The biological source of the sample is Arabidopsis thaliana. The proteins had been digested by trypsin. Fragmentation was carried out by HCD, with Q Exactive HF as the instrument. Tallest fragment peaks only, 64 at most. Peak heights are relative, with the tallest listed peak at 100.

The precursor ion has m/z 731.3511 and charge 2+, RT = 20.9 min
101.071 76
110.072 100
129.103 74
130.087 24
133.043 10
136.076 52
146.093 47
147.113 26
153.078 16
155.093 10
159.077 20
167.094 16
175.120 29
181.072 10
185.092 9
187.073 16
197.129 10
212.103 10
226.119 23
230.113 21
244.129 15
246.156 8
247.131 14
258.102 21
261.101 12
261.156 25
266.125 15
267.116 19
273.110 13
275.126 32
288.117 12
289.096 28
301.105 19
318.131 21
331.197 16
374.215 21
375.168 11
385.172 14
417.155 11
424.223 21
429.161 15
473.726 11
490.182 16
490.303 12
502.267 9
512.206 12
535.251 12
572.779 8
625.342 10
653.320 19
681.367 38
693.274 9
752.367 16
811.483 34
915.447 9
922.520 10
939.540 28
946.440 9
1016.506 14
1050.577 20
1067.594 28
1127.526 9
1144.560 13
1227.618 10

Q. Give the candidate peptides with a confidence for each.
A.
  [+43.0058]-HHQTYVTQYNK, fairly high

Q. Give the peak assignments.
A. 101.07 [imm. Q], 110.07 [imm. H], 129.10 [y1-18], 130.09 [y1-17], 136.08 [imm. Y], 147.11 [y1], 153.08 [a1], 181.07 [b1], 244.13 [y2-17], 261.16 [y2], 318.13 [b2], 424.22 [y3], 429.16 [b3-17], 535.25 [y4-17], 572.78 [y9^2], 653.32 [y5], 693.27 [b5-17], 915.45 [y7], 1016.51 [y8], 1127.53 [y9-17], 1144.56 [y9]

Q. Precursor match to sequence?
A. With a calculated m/z of 731.3471, the error comes to +5.4 ppm.